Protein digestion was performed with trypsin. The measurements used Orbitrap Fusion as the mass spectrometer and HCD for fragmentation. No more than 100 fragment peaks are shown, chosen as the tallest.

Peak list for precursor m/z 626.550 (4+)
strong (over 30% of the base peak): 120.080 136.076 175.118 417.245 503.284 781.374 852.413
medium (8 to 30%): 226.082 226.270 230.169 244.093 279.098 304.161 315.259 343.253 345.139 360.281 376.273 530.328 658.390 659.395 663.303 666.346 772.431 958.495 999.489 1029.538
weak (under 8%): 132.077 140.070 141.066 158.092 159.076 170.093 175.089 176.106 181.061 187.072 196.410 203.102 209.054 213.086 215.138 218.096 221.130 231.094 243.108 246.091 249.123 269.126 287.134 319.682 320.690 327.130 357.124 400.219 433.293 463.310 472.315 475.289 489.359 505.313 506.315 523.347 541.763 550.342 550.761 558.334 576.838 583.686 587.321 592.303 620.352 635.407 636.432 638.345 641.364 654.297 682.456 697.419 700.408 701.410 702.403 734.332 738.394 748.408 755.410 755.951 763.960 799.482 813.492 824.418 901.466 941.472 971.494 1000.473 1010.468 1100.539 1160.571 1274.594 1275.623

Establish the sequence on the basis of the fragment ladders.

The precursor's neutral mass is 2502.171 Da, given m/z 626.550 and charge 4+.

The y series is read from the C-terminus and starts from water plus a proton (19.018):
y1 175.118: +156.100 = R
y2 304.161: +129.043 = E
y3 417.245: +113.084 = L/I
y4 530.328: +113.083 = L/I
y5 658.390: +128.062 = Q
y6 772.431: +114.041 = N
y7 901.466: +129.035 = E
y8 958.495: +57.029 = G
y9 1029.538: +71.043 = A
y10 1160.571: +131.033 = M
From the last y ion up to MH+: 1342.61 = a stretch that the mass alone does not identify

b ladder, starting at 1.007 for a proton, read from the N-terminus:
b1 343.253: +342.246 = L/I with the terminal +229.16
b2 503.284: +160.031 = C(+57.02)
b3 666.346: +163.062 = Y
b4 781.374: +115.028 = D
b5 852.413: +71.039 = A
b6 999.489: +147.076 = F
b7 1100.539: +101.050 = T

b 1100.539 plus y 1160.571 differs from the neutral mass plus two protons by 243.08 = perhaps D + Q, or E + N (order unknown)

These steps get as far as [TMT6plex]-LC[Carbamidomethyl]YDAFT[243.08 Da]MAGENQLLER, leaving the gaps open. L stands for leucine or isoleucine, which have the same mass.

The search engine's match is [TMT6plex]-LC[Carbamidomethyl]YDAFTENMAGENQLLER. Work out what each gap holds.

EN weighs 243.086, for the gap of 243.08.
Peptide mass: 2502.172 Da (calculated).

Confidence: confident
Fragment matches: 120.08 is F immonium | 781.37 is b4 | 852.41 is b5 | 136.08 is Y immonium | 503.28 is b2 | 417.25 is y3 | 175.12 is y1 | 958.50 is y8 | 530.33 is y4 | 304.16 is y2 | 230.17 is intact tag | 343.25 is b1 | 226.08 is int(EN-18) | 1029.54 is y9 | 772.43 is y6 | 999.49 is b6 | 244.09 is int(EN) | 279.10 is int(YD) | 658.39 is y5 | 345.14 is int(TEN) | 666.35 is b3 | 315.26 is a1 | 243.11 is int(NQ) | 641.36 is y5-17 | 246.09 is int(NM) | 187.07 is int(DA) | 941.47 is y8-17 | 320.69 is y5-18^2 | 218.10 is int(NM-28) | 475.29 is a2 | 901.47 is y7 | 824.42 is a5 | 1100.54 is b7 | 249.12 is int(FT) | 159.08 is int(DA-28) | 1160.57 is y10 | 755.41 is y6-17 | 287.13 is y2-17 | 327.13 is int(TEN-18) | 221.13 is int(FT-28) | 158.09 is y1-17 | 400.22 is y3-17 | 638.35 is a3